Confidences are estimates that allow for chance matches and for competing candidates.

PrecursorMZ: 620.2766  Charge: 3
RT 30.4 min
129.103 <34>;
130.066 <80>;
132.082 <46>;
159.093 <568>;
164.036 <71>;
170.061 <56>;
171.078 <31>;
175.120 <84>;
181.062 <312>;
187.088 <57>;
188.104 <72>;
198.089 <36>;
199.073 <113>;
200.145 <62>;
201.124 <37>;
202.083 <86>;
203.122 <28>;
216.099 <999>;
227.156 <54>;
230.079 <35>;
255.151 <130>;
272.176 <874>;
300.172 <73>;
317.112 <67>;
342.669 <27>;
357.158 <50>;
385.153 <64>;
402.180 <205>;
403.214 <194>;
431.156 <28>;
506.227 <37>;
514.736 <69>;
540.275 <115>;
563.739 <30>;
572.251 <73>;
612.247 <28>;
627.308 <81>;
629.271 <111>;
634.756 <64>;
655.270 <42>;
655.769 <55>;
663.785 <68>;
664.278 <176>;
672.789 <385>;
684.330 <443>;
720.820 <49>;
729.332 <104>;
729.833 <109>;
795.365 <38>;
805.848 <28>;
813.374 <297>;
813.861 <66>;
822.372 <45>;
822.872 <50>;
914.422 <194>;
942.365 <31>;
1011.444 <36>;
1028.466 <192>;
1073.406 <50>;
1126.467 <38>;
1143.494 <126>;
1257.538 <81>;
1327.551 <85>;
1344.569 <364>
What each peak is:
- 159.093: immonium W
- 175.120: y1
- 188.104: a2
- 198.089: b2-18
- 199.073: b2-17
- 201.124: IS internal
- 202.083: SN internal
- 216.099: b2
- 230.079: ND internal
- 255.151: y2-17
- 272.176: y2
- 300.172: WI internal
- 317.112: SND internal
- 342.669: y6^2+
- 385.153: b3-17
- 402.180: b3
- 403.214: y3
- 431.156: SNDN internal
- 506.227: y9-17^2+
- 514.736: y9^2+
- 540.275: y4
- 563.739: y10-17^2+
- 572.251: y10^2+
- 627.308: y5
- 629.271: y11^2+
- 663.785: y12-18^2+
- 664.278: y12-17^2+
- 672.789: y12^2+
- 684.330: y6
- 720.820: y13-17^2+
- 729.332: y13^2+
- 729.833: y13^2+ isotope
- 795.365: y7-18
- 813.374: y7
- 813.861: y14-17^2+
- 822.372: y14^2+
- 822.872: y14^2+ isotope
- 914.422: y8
- 1011.444: y9-17
- 1028.466: y9
- 1126.467: y10-17
- 1143.494: y10
- 1257.538: y11
- 1327.551: y12-17
- 1344.569: y12
Best candidate: SQWISNDNTEGSHMPR
Certainty: confident, 99%
Modified residues: none
Mass error: +0.8 ppm
Explained intensity: 86%
Bond coverage: 14 of 15
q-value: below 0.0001
Taxon: Trichoplusia ni
Order not shown by the fragments: S1-Q2

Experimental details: Sample from Trichoplusia ni. Sample conditions: strain: High Five cells; material: purified recombinant human UBR4/KCMF1/CALM1 complex with copurified insect proteins; extract: HisTrap affinity and size-exclusion purification. Protease used: trypsin. How were the spectra acquired? On Orbitrap Exploris 480, using HCD.